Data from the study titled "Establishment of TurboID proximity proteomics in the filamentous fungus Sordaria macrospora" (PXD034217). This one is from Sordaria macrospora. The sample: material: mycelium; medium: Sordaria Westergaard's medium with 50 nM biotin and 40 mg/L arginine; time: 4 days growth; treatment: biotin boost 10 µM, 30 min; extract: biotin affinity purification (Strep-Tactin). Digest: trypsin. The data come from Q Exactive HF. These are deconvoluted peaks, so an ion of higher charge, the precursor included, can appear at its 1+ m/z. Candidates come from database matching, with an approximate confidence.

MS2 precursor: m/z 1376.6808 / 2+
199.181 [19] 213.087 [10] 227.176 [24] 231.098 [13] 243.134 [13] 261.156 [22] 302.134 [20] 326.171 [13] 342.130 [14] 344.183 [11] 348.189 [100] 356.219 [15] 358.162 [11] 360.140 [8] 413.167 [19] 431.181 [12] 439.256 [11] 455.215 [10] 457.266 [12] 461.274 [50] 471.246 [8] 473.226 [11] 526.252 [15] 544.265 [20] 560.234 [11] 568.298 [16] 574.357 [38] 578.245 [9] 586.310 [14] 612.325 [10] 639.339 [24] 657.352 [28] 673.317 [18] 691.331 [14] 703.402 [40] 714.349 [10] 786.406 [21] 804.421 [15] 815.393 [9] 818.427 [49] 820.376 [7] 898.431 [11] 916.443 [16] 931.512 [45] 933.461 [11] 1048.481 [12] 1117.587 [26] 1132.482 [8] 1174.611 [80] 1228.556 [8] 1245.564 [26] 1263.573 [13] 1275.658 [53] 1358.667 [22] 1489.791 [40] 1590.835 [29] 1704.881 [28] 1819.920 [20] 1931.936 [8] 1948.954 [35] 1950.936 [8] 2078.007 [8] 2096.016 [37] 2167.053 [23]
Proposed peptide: LLETEAFEDNTITTGWLDELISNK
How sure: 99%
Formula: C122H190N28O44
Precursor error: -0.7 ppm
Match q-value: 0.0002
From protein: Biotin carboxylase (SMACR_09567, A0A8S8ZG96)
Protein positions: 538-561
Residues the ladder does not order: I12-T13, N23-K24
Interpreted peaks: 199.181 (a2), 213.087 (ET-H2O internal), 227.176 (b2), 231.098 (ET internal), 243.134 (LE internal), 261.156 (y2), 302.134 (TEA internal), 326.171 (LET-H2O internal), 342.130 (ETE-H2O internal), 344.183 (LET internal), 348.189 (y3), 356.219 (b3), 358.162 (LDE internal), 360.140 (ETE internal), 431.181 (ETEA internal), 439.256 (b4-H2O), 457.266 (b4), 461.274 (y4), 471.246 (LDEL internal), 473.226 (LETE internal), 568.298 (b5-H2O), 574.357 (y5), 586.310 (b5), 639.339 (b6-H2O), 657.352 (b6), 703.402 (y6), 786.406 (b7-H2O), 804.421 (b7), 818.427 (y7), 931.512 (y8), 933.461 (b8), 1048.481 (b9), 1117.587 (y9), 1174.611 (y10), 1245.564 (b11-H2O), 1263.573 (b11), 1275.658 (y11), 1489.791 (y13), 1590.835 (y14), 1704.881 (y15), 1819.920 (y16), 1931.936 (y17-NH3), 1948.954 (y17), 2078.007 (y18-H2O), 2096.016 (y18), 2167.053 (y19)